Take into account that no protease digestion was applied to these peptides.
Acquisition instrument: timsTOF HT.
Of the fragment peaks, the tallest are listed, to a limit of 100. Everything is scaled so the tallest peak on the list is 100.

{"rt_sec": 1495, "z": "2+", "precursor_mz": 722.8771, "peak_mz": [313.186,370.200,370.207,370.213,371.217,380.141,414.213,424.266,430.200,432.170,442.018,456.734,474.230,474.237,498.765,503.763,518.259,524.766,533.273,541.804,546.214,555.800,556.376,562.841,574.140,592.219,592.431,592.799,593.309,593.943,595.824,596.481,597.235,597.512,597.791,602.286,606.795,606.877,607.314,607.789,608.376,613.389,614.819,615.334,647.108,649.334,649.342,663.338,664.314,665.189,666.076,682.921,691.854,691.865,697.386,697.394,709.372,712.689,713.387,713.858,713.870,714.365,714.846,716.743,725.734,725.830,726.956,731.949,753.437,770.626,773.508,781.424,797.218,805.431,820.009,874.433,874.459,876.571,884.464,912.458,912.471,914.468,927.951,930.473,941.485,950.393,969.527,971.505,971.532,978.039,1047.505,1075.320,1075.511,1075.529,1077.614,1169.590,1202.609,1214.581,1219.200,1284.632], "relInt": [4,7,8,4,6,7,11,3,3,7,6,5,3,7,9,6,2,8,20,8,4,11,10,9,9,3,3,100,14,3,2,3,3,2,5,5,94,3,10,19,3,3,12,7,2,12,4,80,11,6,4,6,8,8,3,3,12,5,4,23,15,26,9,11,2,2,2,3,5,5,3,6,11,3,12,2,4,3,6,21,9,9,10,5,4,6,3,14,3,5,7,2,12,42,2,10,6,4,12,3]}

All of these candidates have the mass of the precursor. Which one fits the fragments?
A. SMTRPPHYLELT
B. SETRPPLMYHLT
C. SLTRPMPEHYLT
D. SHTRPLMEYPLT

Candidate B, SETRPPLMYHLT.

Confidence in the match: good
Identified fragments: 370.207 -> y3, 533.273 -> y4, 664.314 -> y5, 874.459 -> y7, 971.505 -> y8, 474.230 -> b4, 781.424 -> b7, 912.458 -> b8, 456.734 -> b8++, 1075.529 -> b9, 606.795 -> b10++, 663.338 -> b11++, 555.800 -> y9-NH3++, 597.791 -> b10-H2O++, 884.464 -> a8, 713.858 -> prec-H2O++, 414.213 -> YHL internal, 432.170 -> MYH internal, 714.365 -> prec-H2O++ 13C